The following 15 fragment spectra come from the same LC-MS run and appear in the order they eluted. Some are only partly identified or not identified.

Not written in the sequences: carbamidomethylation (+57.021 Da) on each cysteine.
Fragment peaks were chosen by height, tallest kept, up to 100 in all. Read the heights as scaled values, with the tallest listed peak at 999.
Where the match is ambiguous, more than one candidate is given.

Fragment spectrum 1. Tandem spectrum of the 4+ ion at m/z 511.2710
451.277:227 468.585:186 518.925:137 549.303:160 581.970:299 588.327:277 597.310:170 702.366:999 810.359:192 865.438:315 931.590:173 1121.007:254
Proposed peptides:
- NGKPNKPDVNLYNHYLR	60%
Ion assignments: 588.327 is y4 | 702.366 is y5 | 865.438 is y6

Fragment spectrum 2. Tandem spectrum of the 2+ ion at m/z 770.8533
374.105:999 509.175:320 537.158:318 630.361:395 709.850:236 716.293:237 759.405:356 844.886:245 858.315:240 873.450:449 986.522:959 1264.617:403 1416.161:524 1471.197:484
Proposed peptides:
- EM[+15.9949]DYLNEAQNGIK	90%
Formula: C64H101N17O25S
Theoretical neutral mass: 1539.6875 Da
Order not fixed by the main ion series: E1-M2, D3-Y4, A8-K13
Ion assignments: 630.361 is y6 | 759.405 is y7 | 873.450 is y8 | 986.522 is y9 | 1264.617 is y11 | 374.105 is b3-H2O

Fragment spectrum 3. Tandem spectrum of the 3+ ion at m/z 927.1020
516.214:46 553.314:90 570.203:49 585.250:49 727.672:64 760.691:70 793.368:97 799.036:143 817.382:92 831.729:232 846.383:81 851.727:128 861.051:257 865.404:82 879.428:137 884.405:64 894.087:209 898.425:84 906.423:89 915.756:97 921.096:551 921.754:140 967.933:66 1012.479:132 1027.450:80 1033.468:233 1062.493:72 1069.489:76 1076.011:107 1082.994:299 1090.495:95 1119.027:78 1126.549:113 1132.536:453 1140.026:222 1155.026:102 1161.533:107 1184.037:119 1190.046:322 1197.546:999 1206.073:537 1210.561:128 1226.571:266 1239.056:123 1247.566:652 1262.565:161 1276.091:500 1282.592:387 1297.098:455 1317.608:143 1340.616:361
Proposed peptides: unknown

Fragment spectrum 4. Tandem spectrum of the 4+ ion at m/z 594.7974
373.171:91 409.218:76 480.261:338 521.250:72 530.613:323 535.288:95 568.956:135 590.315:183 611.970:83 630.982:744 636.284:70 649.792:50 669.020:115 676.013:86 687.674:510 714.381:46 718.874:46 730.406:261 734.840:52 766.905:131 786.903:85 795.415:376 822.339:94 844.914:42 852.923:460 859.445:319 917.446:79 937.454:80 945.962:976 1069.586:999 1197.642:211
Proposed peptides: no peptide assigned

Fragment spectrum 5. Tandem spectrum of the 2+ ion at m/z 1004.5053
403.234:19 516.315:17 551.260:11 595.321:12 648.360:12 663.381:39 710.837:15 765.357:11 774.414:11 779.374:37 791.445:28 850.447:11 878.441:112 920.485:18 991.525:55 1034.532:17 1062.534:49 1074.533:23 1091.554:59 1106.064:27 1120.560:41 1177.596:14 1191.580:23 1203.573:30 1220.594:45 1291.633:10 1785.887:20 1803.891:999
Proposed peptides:
- M[+15.9949]ITEPSLTGISGM[+15.9949]VNRNR	40%
Ion assignments: 1062.534 is y9 | 1220.594 is y11 | 1203.573 is b12

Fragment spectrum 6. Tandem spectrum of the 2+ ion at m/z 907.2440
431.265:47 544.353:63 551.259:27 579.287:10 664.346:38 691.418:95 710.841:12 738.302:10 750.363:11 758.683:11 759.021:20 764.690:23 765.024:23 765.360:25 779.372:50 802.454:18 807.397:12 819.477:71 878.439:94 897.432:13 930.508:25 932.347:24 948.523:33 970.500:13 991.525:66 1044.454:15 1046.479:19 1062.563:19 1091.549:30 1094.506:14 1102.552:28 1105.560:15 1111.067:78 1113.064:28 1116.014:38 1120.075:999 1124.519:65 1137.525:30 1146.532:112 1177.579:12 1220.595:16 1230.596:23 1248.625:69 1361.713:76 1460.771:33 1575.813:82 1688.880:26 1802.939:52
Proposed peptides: unknown

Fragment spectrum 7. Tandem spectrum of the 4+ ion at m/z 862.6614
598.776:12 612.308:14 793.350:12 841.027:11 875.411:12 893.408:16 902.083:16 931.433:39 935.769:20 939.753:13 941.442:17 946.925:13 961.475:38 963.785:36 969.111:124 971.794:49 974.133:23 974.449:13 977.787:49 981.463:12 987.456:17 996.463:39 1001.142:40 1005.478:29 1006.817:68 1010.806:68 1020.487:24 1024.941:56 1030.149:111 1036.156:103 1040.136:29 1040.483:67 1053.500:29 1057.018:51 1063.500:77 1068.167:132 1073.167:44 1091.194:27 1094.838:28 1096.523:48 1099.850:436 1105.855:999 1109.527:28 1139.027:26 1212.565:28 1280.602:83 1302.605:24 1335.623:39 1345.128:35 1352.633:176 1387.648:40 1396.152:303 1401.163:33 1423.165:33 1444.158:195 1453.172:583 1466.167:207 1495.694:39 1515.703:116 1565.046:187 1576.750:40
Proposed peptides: not identified

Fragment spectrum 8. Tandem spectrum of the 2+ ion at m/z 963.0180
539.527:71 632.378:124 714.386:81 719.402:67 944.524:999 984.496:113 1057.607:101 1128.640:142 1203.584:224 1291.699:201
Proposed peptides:
- IQSGTFYALPQSPQLFK	90%
Formula: C91H137N21O25
Theoretical neutral mass: 1924.0094 Da
Order not fixed by the main ion series: I1-F6, P10-Q11, P13-K17
Ion assignments: 632.378 is y5 | 719.402 is y6 | 944.524 is y8 | 1057.607 is y9 | 1128.640 is y10 | 1291.699 is y11

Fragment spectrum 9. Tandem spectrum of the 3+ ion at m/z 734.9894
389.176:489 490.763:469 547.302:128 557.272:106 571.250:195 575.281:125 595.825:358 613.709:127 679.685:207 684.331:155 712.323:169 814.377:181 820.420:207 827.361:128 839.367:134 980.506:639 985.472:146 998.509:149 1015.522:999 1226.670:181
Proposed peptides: unassigned

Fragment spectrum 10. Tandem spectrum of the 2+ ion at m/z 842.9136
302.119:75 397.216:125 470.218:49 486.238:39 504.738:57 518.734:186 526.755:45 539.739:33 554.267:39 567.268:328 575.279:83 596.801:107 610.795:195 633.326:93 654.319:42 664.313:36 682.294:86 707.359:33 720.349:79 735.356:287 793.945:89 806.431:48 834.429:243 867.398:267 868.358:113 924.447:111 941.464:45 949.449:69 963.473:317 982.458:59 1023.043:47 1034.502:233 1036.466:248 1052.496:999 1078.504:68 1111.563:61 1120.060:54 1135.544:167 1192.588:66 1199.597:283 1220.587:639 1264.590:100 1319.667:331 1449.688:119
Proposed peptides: not identified

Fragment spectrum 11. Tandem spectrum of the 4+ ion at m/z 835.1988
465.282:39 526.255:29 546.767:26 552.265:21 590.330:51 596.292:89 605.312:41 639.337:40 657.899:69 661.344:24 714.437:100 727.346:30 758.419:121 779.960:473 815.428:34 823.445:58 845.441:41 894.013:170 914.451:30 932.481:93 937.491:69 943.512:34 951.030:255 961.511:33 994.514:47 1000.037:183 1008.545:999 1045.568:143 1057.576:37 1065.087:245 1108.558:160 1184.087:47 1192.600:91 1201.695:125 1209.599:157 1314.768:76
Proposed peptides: no peptide assigned

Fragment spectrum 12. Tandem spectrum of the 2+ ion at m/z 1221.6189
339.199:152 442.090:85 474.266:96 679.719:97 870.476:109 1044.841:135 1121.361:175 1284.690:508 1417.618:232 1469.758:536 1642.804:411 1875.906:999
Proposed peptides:
- LDPLQSFGDGQATLEGPIEEVAR	60%
Ion assignments: 474.266 is y4 | 1284.690 is y12 | 1469.758 is y14 | 1875.906 is y18

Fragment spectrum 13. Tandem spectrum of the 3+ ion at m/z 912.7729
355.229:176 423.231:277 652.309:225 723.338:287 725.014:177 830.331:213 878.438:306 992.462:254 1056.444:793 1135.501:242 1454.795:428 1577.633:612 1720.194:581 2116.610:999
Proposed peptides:
- QILIDAVVHAVNEDYGEM[+15.9949]ANDFTR	90%
Formula: C118H182N32O41S
Theoretical neutral mass: 2735.2861 Da
Order not fixed by the main ion series: Q1-L3, I4-V11, N12-Y15, G16-M18, N20-D21, F22-R24
Ion assignments: 423.231 is y3 | 652.309 is y5 | 723.338 is y6 | 1056.444 is y9 | 1577.633 is y13 | 355.229 is b3 | 830.331 is y14-NH3++

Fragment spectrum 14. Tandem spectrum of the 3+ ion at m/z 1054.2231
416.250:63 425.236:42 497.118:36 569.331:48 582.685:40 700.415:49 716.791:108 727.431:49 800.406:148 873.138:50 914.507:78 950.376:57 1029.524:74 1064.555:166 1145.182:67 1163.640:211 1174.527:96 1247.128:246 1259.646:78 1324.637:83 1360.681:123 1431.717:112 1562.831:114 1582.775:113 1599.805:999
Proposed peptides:
- IPIVNPATEEVIGDIPAATTEDVDVAVNAAR	90%
Formula: C137H226N36O49
Theoretical neutral mass: 3159.6299 Da
Protein's organism: Arabidopsis thaliana
Order not fixed by the main ion series: I1-E10, I12-I15, P16-A17, T20-E21, V23-D24, V25-R31
Ion assignments: 700.415 is y7 | 914.507 is y9 | 1029.524 is y10 | 1259.646 is y12 | 1360.681 is y13 | 1431.717 is y14 | 1599.805 is y16 | 800.406 is y16++ | 1064.555 is b10 | 1163.640 is b11 | 1582.775 is y16-NH3

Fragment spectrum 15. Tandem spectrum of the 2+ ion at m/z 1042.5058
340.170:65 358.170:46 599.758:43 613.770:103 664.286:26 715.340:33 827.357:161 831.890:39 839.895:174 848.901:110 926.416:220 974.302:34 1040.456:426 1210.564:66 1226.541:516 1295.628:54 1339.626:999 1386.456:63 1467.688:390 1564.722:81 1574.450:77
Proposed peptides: no confident match

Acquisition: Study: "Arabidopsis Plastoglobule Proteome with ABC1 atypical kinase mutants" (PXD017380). The biological source of the sample is Arabidopsis thaliana. Sample details: strain: Col-0; time: 2.5 weeks growth; medium: soil, 16 hour photoperiod. Proteolytic enzyme: trypsin. Tandem mass spectra were obtained on Q Exactive.